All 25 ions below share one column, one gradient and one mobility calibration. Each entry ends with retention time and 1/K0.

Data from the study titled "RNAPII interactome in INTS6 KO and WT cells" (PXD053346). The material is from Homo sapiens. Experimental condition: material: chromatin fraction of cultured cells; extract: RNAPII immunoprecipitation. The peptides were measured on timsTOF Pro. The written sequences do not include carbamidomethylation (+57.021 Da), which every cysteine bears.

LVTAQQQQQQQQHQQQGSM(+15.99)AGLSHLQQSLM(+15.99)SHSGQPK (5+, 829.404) RT 17.4 min; 1/K0 = 0.994
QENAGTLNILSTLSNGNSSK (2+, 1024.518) RT 32.9 min; 1/K0 = 1.159
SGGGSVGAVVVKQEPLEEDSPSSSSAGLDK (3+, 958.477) RT 21.1 min; 1/K0 = 1.016
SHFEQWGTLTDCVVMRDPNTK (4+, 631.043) RT 27.2 min; 1/K0 = 0.844
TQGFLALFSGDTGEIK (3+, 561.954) RT 41.1 min; 1/K0 = 0.863
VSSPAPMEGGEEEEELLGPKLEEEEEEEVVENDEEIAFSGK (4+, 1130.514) RT 38.2 min; 1/K0 = 1.172
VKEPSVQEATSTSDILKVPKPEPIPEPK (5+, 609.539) RT 24.9 min; 1/K0 = 0.941
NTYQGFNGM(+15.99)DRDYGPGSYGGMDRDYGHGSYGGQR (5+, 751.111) RT 19.2 min; 1/K0 = 0.947
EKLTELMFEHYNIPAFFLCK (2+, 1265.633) RT 41.9 min; 1/K0 = 1.311
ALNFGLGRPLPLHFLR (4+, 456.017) RT 35.0 min; 1/K0 = 0.814
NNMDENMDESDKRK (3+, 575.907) RT 6.5 min; 1/K0 = 0.775
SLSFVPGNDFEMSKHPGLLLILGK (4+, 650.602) RT 39.7 min; 1/K0 = 0.915
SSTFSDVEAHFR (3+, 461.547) RT 22.9 min; 1/K0 = 0.757
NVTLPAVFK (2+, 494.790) RT 29.6 min; 1/K0 = 0.803
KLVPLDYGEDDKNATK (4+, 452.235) RT 16.3 min; 1/K0 = 0.777
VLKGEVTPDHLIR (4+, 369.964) RT 16.8 min; 1/K0 = 0.748
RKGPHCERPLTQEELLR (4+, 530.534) RT 12.5 min; 1/K0 = 0.850
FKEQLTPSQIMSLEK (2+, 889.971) RT 27.1 min; 1/K0 = 1.096
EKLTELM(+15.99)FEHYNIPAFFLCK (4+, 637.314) RT 38.4 min; 1/K0 = 0.866
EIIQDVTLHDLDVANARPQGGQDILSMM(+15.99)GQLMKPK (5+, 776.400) RT 38.8 min; 1/K0 = 0.967
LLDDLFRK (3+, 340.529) RT 27.2 min; 1/K0 = 0.690
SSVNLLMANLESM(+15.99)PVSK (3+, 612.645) RT 32.1 min; 1/K0 = 0.905
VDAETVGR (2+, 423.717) RT 17.3 min; 1/K0 = 0.742
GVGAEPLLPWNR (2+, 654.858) RT 31.8 min; 1/K0 = 0.920
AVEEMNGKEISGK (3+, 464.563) RT 10.2 min; 1/K0 = 0.741